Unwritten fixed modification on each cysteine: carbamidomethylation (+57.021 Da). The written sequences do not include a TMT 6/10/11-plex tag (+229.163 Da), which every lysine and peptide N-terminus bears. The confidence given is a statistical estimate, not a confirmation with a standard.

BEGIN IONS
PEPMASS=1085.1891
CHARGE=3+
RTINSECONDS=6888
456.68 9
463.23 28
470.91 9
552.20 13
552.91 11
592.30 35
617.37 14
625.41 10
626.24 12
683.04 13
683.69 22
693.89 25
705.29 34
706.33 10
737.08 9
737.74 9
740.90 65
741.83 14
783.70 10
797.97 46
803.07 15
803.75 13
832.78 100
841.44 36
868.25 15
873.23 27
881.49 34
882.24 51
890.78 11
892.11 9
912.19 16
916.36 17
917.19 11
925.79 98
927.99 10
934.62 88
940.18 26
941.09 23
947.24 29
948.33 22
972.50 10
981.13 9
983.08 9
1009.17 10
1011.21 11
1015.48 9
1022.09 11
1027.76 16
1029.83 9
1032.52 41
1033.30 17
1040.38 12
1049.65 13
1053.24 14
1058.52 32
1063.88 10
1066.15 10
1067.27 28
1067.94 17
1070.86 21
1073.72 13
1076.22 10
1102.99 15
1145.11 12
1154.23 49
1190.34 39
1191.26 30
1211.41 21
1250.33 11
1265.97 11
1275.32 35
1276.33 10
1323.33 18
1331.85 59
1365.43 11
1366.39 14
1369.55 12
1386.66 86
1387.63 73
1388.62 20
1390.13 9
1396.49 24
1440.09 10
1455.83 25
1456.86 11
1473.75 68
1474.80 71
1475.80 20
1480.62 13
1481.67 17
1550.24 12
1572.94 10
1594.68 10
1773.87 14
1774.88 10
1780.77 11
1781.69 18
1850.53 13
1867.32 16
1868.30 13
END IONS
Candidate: DSGQWHYFDDNSVSPVNENQIESK
Confidence in the match: 0.99
PTMs: only the fixed ones; Chemical formula: C136[13C]8H211N35[15N]2O49; Bonds covered: 15 of 23; Protein match: Ubiquitin carboxyl-terminal hydrolase 11 (USP11, P51784); Protein positions: 897-920; Organism: Homo sapiens; Order taken from the database: D1-H6, F8-D10, N17-E18
Identified fragments: 463.23 is y2, 470.91 is b6²⁺, 552.20 is b7²⁺, 592.30 is y3, 693.89 is y10²⁺, 705.29 is y4, 706.33 is y4 isotope, 740.90 is b10²⁺, 797.97 is b11²⁺, 841.44 is b12²⁺, 890.78 is b13²⁺, 934.62 is b14²⁺, 983.08 is b15²⁺, 1032.52 is b16²⁺, 1058.52 is y7-H2O, 1076.22 is y17²⁺, 1145.11 is b18-H2O²⁺, 1154.23 is b18²⁺, 1211.41 is b19²⁺, 1265.97 is b20-H2O²⁺, 1275.32 is b20²⁺, 1331.85 is b21²⁺, 1386.66 is y10, 1387.63 is y10 isotope, 1440.09 is b23²⁺, 1473.75 is y11, 1474.80 is y11 isotope, 1480.62 is b10, 1594.68 is b11, 1773.87 is y14, 1774.88 is y14 isotope, 1780.77 is b13

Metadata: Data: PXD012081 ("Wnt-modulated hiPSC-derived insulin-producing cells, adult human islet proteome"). The sample comes from Homo sapiens. Sample details: run type: fraction series; material: hiPSC-derived pancreatic endocrine cells and adult pancreatic islets (mixed in TMT pool); extract: basic pH reversed-phase peptide fraction. Protein cleavage by trypsin. MS instrument: Orbitrap Fusion | fragmentation: CID. Fragment masses are of low resolution, good to about 0.5 m/z.